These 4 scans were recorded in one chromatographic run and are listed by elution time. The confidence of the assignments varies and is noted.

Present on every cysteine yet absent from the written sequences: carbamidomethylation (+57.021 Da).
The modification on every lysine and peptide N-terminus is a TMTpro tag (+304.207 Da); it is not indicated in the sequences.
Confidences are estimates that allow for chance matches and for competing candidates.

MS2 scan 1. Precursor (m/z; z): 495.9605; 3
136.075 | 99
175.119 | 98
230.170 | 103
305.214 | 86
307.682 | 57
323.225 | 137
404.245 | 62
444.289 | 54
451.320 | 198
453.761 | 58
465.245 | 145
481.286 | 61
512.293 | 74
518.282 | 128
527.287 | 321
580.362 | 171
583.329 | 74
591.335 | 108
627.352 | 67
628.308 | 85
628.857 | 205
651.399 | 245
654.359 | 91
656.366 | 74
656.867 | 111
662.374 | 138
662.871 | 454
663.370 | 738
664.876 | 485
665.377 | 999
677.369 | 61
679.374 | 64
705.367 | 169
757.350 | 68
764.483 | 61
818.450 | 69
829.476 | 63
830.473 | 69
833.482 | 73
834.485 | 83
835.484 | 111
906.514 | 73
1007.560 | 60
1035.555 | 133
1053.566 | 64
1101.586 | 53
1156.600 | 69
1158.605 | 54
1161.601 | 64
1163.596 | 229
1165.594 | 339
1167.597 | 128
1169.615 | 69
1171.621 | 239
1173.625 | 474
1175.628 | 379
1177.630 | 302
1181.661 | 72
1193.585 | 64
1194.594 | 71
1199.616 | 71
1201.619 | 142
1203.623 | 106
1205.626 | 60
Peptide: RCTLAEK
Assignment confidence: 55%
Close rivals: none close
Identified fragments:
y3 651.40
y1 451.32
y2 580.36
b3-NH3 705.37
b6 1035.56
b6(2+) 518.28
b4 835.48
intact tag 305.21
b5 906.51
b4-NH3 818.45
y4 764.48
y6-H2O 1007.56
b5(2+) 453.76

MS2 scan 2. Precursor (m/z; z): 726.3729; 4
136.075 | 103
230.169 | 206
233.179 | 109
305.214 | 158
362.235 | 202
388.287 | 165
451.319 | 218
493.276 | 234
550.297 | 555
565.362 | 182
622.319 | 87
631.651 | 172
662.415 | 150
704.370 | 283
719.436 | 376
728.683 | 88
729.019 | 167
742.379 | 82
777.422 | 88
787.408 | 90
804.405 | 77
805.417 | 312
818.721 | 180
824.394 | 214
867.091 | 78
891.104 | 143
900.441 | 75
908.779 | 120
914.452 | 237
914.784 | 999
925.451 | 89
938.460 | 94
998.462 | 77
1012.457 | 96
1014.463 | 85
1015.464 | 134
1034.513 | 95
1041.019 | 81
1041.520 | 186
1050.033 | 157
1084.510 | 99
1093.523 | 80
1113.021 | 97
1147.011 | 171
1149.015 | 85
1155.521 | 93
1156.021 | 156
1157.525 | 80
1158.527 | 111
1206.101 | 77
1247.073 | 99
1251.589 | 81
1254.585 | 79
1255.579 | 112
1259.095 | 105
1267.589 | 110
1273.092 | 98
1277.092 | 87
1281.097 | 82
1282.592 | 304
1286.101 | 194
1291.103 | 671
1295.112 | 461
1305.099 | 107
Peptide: GMGPGTPAGYGR(me)GREEYEGPNK
Assignment confidence: 15%
Close rivals: GMGPGTPAGYGRGR(me)EEYEGPNK, probability 15%
Positional isomers that this scan does not fully resolve.
Identified fragments (top candidate):
b3 550.30
y4 719.44
b6 805.42
b5 704.37
b2 493.28
y1 451.32
b1 362.24
y16-NH3(2+)+i 1041.52
y2 565.36
b18(3+)+i 729.02
intact tag 305.21
y3 662.42
Y immonium 136.08
b6-H2O 787.41
b18(3+) 728.68
a6 777.42
y16-NH3(2+) 1041.02

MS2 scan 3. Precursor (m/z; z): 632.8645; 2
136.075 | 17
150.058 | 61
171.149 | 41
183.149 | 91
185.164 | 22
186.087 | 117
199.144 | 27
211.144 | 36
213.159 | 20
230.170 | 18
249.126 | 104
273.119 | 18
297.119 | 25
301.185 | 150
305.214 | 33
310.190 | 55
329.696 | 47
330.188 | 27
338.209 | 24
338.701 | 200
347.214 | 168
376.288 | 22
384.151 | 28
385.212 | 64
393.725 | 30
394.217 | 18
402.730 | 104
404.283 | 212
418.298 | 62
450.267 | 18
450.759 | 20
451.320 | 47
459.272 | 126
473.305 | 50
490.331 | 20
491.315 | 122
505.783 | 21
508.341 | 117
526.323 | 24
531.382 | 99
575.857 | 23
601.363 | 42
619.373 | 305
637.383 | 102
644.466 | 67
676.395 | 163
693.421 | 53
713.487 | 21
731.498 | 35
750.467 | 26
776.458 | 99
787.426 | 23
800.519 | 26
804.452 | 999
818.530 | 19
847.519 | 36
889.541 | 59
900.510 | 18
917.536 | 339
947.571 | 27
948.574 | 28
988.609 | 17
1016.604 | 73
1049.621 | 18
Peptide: VSQGQLVVM
Assignment confidence: 99%
Close rivals: none close
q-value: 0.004
Protein's organism: Homo sapiens
Termini: one end was not made by the enzyme
Order taken from the database: none
Identified fragments:
b5 804.45
b6 917.54
b3 619.37
b1 404.28
b4 676.40
b2 491.32
internal QG 186.09
y2 249.13
a5 776.46
b7 1016.60
y1 150.06
a6 889.54
b2-H2O 473.31
b3-H2O 601.36
internal VV-CO 171.15
intact tag 305.21
internal VV 199.14
b5-NH3 787.43
internal LV-CO 185.16
a1 376.29
internal LV 213.16
internal SQG 273.12
b6-NH3 900.51
a7 988.61

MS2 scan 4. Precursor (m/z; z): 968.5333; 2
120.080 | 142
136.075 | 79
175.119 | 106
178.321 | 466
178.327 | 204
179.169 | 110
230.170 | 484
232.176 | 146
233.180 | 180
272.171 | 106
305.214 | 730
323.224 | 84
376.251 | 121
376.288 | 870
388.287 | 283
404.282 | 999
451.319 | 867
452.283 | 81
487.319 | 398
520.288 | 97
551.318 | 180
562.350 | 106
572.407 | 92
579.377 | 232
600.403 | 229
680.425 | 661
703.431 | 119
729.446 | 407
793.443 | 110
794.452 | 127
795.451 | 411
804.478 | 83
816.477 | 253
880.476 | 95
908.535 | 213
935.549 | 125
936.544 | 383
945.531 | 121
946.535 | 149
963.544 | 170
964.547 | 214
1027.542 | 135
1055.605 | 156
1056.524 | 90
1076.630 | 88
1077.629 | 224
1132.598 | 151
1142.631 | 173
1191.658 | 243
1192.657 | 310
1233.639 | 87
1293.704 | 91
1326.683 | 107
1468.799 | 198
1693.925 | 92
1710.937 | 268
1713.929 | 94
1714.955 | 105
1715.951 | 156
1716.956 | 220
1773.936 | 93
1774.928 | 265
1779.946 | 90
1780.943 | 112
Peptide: VM(ox)LESFIDTQK isolated at M+1
Assignment confidence: 90%
Close rivals: none close
Order taken from the database: L3-E4
Identified fragments:
b1 404.28
a1 376.29
y1 451.32
intact tag 305.21
y3 680.43
y4 795.45
b4-CH4SO 729.45
b2-CH4SO 487.32
b8-CH4SO+i 1192.66
b5-CH4SO 816.48
b8-CH4SO 1191.66
y2 579.38
b3-CH4SO 600.40
b7-CH4SO+i 1077.63
b6-CH4SO+i 964.55
y5 908.54
b2 551.32
y7 1142.63
b6-CH4SO 963.54
y6 1055.61
F immonium 120.08
b6 1027.54
b4+i 794.45
b4 793.44
y2-NH3 562.35
b5 880.48
b7-CH4SO 1076.63

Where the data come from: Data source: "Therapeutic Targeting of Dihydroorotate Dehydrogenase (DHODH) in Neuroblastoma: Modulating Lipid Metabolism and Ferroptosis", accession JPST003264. The sample comes from Homo sapiens. Experimental condition: strain: SK-N-BE(2)C; material: cells; medium: DMEM with 10% fetal bovine serum; mixed conditions: Regorafenib vs DMSO vehicle, DHODH shRNA knockdown vs LacZ control; fraction: fraction 7. The digesting enzyme was trypsin. For these measurements the instrument was Orbitrap Fusion Lumos and fragmentation was done by HCD.